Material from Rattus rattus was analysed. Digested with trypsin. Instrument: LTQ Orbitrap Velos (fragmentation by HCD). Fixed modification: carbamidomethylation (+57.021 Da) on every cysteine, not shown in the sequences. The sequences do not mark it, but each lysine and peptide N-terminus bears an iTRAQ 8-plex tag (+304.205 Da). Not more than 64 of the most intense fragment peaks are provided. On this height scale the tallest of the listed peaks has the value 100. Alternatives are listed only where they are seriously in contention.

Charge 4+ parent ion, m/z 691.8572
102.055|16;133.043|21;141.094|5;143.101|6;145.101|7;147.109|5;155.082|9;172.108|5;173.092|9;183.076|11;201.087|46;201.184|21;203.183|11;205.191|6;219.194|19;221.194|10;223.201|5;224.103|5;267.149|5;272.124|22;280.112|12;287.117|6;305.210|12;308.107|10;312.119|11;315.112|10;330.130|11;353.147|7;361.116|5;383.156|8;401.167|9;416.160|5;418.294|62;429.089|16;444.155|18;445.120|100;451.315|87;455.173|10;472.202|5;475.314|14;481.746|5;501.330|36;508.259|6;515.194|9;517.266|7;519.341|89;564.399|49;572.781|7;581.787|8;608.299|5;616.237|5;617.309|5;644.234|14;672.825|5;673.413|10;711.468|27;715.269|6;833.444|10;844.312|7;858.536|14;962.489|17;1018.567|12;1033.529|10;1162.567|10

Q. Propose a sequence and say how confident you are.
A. LTPGCEAEAEAEAICFFIK
Match confidence: near certain, 99%

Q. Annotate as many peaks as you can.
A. 451.32 is y1, 564.40 is y2, 711.47 is y3, 858.54 is y4, 1018.57 is y5, 418.29 is b1, 519.34 is b2, 673.41 is b4, 833.44 is b5, 962.49 is b6, 1033.53 is b7, 1162.57 is b8, 501.33 is b2-18, 155.08 is internal PG, 173.09 is internal EA-28, 183.08 is internal EA-18, 201.09 is internal EA, 272.12 is internal AEA, 280.11 is internal CF-28, 308.11 is internal CF, 312.12 is internal EAE-18, 315.11 is internal PGC, 330.13 is internal EAE, 361.12 is internal CEA, 401.17 is internal EAEA, 416.16 is internal TPGC, 444.16 is internal PGCE, 455.17 is internal CFF, 515.19 is internal PGCEA, 644.23 is internal PGCEAE, 102.06 is imm(E), 133.04 is imm(C(cam)), 305.21 is whole tag

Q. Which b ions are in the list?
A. b1, b2, b4, b5, b6, b7 and b8.

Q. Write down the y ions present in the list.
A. y1, y2, y3, y4 and y5.